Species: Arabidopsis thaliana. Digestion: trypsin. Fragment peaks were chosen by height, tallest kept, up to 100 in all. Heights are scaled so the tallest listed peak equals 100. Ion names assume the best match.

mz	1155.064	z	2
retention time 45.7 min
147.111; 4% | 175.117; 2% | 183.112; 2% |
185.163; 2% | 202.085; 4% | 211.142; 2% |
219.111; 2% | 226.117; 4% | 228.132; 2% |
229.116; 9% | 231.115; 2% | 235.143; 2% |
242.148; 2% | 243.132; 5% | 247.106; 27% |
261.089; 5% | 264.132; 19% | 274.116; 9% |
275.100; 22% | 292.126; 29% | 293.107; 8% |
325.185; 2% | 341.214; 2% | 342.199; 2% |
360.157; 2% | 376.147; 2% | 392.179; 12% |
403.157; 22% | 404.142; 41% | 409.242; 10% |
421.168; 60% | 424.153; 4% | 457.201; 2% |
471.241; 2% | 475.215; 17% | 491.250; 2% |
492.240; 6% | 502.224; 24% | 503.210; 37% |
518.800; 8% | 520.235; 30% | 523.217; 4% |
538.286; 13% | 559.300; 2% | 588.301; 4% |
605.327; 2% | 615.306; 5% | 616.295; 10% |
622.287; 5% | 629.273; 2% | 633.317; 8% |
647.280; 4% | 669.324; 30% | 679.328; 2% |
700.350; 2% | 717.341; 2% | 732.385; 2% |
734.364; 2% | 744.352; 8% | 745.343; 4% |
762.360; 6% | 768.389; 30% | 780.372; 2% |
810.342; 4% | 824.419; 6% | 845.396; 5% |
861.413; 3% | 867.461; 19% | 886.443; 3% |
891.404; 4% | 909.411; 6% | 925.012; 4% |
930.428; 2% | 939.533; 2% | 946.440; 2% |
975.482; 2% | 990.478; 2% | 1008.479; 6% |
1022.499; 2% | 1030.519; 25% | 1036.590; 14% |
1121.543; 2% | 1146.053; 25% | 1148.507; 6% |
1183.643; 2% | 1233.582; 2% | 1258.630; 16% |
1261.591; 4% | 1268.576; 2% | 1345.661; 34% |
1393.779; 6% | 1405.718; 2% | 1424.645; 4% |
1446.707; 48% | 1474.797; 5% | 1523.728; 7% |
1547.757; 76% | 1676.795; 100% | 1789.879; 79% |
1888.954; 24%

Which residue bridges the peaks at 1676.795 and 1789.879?
A gap of 113.084 fits leucine or isoleucine (L/I), residue mass 113.084.

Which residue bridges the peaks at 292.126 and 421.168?
The separation is 129.042, consistent with glutamate (E) at residue mass 129.043.

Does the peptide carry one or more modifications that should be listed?
None.

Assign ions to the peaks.
mz,ion
147.111,y1
229.116,int(EV)
231.115,int(VM)
243.132,int(IE)
261.089,int(ME)
264.132,a2
274.116,b2-H2O
275.100,b2-NH3
292.126,b2
342.199,int(EVI)
360.157,int(VME)
392.179,int(YEV)
403.157,b3-H2O
404.142,b3-NH3
409.242,y3
421.168,b3
424.153,int(MEY)
471.241,int(EVIE)
491.250,int(DIYV)
492.240,a4
502.224,b4-H2O
503.210,b4-NH3
520.235,b4
523.217,int(VMEY)
538.286,y4
605.327,a5
615.306,b5-H2O
616.295,b5-NH3
633.317,b5
669.324,y5
734.364,a6
744.352,b6-H2O
745.343,b6-NH3
762.360,b6
768.389,y6
845.396,b7-H2O
867.461,y7
886.443,y15-H2O(2+)
946.440,b8-H2O
1030.519,y8
1146.053,p-H2O(2+)
1148.507,b10-H2O
1258.630,y10
1261.591,b11-H2O
1345.661,y11
1424.645,b12-H2O
1446.707,y12
1523.728,b13-H2O
1547.757,y13
1676.795,y14
1789.879,y15
1888.954,y16

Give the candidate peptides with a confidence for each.
QYEVIETTSDIYVVMEYVK
Probability: 99%
Other possibilities: none found

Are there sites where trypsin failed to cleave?
Missed cleavages: none.